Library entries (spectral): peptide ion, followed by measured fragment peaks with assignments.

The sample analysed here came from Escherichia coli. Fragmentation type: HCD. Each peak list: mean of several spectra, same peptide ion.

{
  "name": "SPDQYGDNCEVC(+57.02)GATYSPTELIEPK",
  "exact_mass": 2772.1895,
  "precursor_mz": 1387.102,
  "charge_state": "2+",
  "peaks": [[90.09, 12], [101.07, 10, "imm(Q)"], [110.07, 10], [129.10, 31, "y1-H2O"], [130.09, 13, "y1-NH3"], [133.06, 5], [136.08, 31, "imm(Y)"], [137.12, 14], [147.11, 26, "y1"], [157.10, 25, "a2"], [171.11, 6, "internal PT-CO"], [181.10, 17, "internal PT-H2O"], [185.09, 25, "b2"], [185.13, 7], [193.10, 8, "internal YG-CO"], [199.11, 11, "internal PT"], [209.09, 6], [213.09, 30, "internal PD"], [221.09, 6, "internal YG"], [226.15, 18, "y2-H2O"], [230.11, 13, "internal GAT"], [244.09, 15, "internal DQ"], [244.17, 100, "y2"], [247.11, 7], [282.11, 16, "b3-H2O"], [284.20, 9], [292.13, 8, "internal QY"], [300.12, 30, "b3"], [310.14, 19, "internal PTE-H2O"], [317.14, 32], [328.15, 27, "internal PTE"], [341.14, 42, "internal PDQ"], [355.20, 72, "y3-H2O"], [373.21, 11, "y3"], [397.17, 6], [400.18, 7, "a4"], [410.17, 8, "b4-H2O"], [411.15, 8, "b4-NH3"], [413.24, 7], [415.18, 12, "internal SPTE"], [428.18, 40, "b4"], [441.23, 33, "internal PTEL"], [486.29, 13, "y4"], [504.21, 8, "internal PDQY"], [528.27, 15], [546.22, 9], [554.32, 11, "internal PTELI"], [556.20, 6], [563.25, 19, "a5"], [573.23, 6, "b5-H2O"], [574.21, 5, "b5-NH3"], [591.24, 15, "b5"], [599.38, 16, "y5"], [641.35, 7], [676.26, 10, "internal PDQYGD"], [728.42, 7, "y6"], [763.29, 10, "b7"], [770.39, 7], [854.44, 11], [926.52, 33, "y8"], [1013.55, 18, "y9"], [1176.61, 7, "y10"], [1277.66, 7, "y11"], [1405.71, 5, "y13"]]
}
Confidence: 0.99